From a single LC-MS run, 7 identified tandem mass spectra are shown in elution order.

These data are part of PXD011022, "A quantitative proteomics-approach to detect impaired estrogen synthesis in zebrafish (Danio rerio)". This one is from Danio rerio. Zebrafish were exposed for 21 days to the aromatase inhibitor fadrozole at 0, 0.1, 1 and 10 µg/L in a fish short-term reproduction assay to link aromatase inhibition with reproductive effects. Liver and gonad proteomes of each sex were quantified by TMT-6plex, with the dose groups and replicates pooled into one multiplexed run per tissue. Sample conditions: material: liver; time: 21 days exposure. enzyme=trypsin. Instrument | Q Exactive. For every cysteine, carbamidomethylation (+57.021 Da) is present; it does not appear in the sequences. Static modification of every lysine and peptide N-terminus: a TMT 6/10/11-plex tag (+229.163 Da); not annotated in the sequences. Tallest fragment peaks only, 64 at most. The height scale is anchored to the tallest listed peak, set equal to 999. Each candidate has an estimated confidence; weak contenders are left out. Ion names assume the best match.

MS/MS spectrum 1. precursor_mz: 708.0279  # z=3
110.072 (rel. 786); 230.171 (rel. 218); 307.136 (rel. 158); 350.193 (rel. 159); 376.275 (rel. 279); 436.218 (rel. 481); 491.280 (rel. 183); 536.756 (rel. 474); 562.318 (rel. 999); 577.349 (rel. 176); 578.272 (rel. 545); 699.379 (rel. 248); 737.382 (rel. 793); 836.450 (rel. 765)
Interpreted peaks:
ion	m/z
y1 +K	376.275
y3 +NS	577.349
y4 +C	737.382
y5 +V	836.450
b2 +FN	491.280
b3 +A	562.318
b4 +H	699.379
b4^2	350.193
b6^2 +GD	436.218
b8^2 +SN	536.756
b9-H2O^2	578.272
imm H	110.072
cleaved tag	230.171
Interpretation: FNAHGDSNTIVCNSK (0.99)

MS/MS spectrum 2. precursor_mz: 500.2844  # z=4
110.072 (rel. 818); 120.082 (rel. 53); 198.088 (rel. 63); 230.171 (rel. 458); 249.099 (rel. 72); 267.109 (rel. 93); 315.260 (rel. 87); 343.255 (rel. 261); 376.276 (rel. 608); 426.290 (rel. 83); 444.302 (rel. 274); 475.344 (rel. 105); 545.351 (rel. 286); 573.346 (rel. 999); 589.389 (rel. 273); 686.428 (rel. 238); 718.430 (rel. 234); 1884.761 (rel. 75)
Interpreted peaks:
ion	m/z
y1 +K	376.276
y2 +V	475.344
y3 +N	589.389
y4 +E	718.430
b1 +L	343.255
b2 +T	444.302
b3 +E	573.346
b4 +I	686.428
b2-H2O	426.290
a1	315.260
a3	545.351
int. EH-H2O	249.099
int. EH	267.109
imm H	110.072
cleaved tag	230.171
Interpretation: LTEIINTEHENVK (0.99)

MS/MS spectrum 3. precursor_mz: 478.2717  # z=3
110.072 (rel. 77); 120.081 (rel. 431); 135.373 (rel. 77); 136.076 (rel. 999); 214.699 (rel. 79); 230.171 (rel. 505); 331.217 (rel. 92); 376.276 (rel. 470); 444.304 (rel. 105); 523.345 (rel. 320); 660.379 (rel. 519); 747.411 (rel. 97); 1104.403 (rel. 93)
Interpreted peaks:
ion	m/z
y1 +K	376.276
y2 +F	523.345
b1 +T	331.217
b2 +L	444.304
b4 +TD	660.379
b5 +S	747.411
imm F	120.081
imm Y	136.076
cleaved tag	230.171
Interpretation: TLTDSYFK (0.99)

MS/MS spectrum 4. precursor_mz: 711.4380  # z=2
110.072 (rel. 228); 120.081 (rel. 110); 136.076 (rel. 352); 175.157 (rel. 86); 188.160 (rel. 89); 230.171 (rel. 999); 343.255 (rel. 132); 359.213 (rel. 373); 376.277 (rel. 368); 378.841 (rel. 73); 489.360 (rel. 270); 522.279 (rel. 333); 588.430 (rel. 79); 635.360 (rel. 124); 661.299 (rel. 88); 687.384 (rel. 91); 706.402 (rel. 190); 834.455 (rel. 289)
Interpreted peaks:
ion	m/z
y1 +K	376.277
y2 +L	489.360
y3 +V	588.430
b1 +E	359.213
b2 +Y	522.279
b3 +I	635.360
b4 +A	706.402
b5 +Q	834.455
imm Y	136.076
cleaved tag	230.171
Interpretation: EYIAQVLK (0.99)

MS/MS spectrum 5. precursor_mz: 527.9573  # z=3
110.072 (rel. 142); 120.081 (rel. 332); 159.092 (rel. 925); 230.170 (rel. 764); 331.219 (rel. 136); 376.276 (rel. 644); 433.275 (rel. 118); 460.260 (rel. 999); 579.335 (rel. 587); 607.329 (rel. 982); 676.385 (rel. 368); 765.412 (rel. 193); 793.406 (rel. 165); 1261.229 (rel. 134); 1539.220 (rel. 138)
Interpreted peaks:
ion	m/z
y1 +K	376.276
y4 +GNE	676.385
b1 +T	331.219
b2 +E	460.260
b3 +F	607.329
b4 +W	793.406
a3	579.335
a4	765.412
imm F	120.081
imm W	159.092
cleaved tag	230.170
Interpretation: TEFWLGNEK (0.99)

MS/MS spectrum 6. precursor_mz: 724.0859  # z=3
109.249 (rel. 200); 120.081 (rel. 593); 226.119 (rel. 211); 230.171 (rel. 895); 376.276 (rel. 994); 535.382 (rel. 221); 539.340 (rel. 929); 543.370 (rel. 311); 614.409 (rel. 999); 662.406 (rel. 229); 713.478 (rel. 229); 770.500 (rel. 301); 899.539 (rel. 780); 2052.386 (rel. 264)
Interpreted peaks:
ion	m/z
y1 +K	376.276
y2 +Y	539.340
b3 +SIL	543.370
b4 +A	614.409
b5 +V	713.478
b6 +G	770.500
b7 +E	899.539
imm F	120.081
cleaved tag	230.171
Interpretation: SILAVGELGTFTNVYK (0.90)

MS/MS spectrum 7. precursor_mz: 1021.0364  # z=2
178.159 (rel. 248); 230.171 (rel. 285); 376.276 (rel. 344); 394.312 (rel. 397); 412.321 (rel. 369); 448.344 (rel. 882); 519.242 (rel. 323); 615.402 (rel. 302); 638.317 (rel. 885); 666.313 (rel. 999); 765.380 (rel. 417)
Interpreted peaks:
ion	m/z
y1 +K	376.276
b2 +EC	519.242
b3 +F	666.313
b4 +V	765.380
a3	638.317
cleaved tag	230.171
Interpretation: ECFVPDAIEEFVK (0.90)